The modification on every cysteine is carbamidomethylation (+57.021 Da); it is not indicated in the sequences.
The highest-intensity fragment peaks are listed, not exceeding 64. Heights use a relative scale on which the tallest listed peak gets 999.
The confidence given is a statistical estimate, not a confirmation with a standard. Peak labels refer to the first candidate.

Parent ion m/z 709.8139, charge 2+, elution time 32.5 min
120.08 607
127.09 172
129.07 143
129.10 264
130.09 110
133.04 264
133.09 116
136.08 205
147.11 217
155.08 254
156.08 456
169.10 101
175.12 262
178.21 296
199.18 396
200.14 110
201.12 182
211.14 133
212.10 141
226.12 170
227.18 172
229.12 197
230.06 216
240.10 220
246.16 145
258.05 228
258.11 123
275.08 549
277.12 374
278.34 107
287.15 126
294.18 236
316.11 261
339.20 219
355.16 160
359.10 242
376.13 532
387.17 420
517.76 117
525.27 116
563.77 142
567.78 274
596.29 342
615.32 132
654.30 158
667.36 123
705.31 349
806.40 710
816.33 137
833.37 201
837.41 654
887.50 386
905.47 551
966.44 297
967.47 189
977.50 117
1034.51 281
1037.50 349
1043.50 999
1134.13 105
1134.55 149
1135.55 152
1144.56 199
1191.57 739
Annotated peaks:
1043.50: y8
120.08: imm F
275.08: b2
376.13: b3
156.08: y1
705.31: y5
133.04: a1
316.11: y2
359.10: b3-NH3
258.05: b2-NH3
339.20: int. PLQ
833.37: y6
1144.56: y9
563.77: y9-H2O^2
816.33: y6-NH3
615.32: int. PLQFE
Peptide call: CNTPLQFELCH 0.99
Modifications: only the fixed ones
Calculated mass: 1417.6119 Da
Precursor error: +1.0 ppm
Intensity explained: 32%
Bond coverage: 6 of 10
Source protein: Histone-lysine N-methyltransferase SETD5 (SETD5, Q9C0A6)
Protein positions: 901-911
Measured neutral mass: 1417.613 Da

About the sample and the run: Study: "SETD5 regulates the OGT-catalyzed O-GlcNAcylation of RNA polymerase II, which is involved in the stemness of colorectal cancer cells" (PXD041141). The origin of the sample is Homo sapiens. The study asks how SETD5 drives stemness of colorectal cancer cells and whether it mediates OGT-catalyzed O-GlcNAcylation of RNA polymerase II. For mass spectrometry, Flag-tagged SETD5 was expressed in HEK293T cells together with OGT under OGA inhibitor (Thiamet-G) treatment, immunoprecipitated, and gel-digested to map its O-GlcNAcylation sites. Conditions of this sample: strain: HEK293T; material: cells, anti-FLAG immunoprecipitate (SETD5 gel band); genotype: Flag-SETD5 and OGT overexpression; treatment: Thiamet-G (OGA inhibitor); extract: anti-FLAG immunoprecipitation, in-gel tryptic digest. Proteins were subjected to digestion with trypsin. Measured on Orbitrap Fusion Lumos (HCD).